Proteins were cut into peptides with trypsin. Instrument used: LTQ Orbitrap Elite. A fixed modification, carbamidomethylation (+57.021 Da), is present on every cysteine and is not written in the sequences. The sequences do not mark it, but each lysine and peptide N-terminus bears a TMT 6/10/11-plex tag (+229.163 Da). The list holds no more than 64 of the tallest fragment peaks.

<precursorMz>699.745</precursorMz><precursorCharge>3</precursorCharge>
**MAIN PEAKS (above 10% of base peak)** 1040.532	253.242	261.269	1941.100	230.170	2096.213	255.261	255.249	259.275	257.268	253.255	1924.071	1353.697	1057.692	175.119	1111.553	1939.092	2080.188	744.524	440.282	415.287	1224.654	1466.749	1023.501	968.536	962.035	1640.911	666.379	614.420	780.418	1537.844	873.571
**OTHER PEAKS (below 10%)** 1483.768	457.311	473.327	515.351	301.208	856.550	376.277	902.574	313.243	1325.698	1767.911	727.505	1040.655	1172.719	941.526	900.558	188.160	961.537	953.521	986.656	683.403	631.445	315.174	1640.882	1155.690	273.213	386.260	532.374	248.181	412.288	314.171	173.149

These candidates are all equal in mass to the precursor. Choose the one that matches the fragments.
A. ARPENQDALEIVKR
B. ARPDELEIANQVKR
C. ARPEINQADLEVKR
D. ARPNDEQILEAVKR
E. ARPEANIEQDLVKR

A; ARPENQDALEIVKR. Match counts for b and y ions: 15 for A, 6 for B, 9 for C, 8 for D and 9 for E.

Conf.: firm, 99%
Labelled peaks: 175.119: y1, 230.170: whole tag, 273.213: a1, 301.208: b1, 314.171: internal-ALE, 440.282: b2-17, 457.311: b2, 515.351: y2-17, 532.374: y2, 614.420: y3-17, 631.445: y3, 666.379: b4-17, 683.403: b4, 727.505: y4-17, 744.524: y4, 780.418: b5-17, 856.550: y5-17, 873.571: y5, 986.656: y6, 1023.501: b7-17, 1040.532: b7, 1057.692: y7, 1155.690: y8-17, 1172.719: y8, 1224.654: b9, 1325.698: a10, 1353.697: b10, 1640.911: y12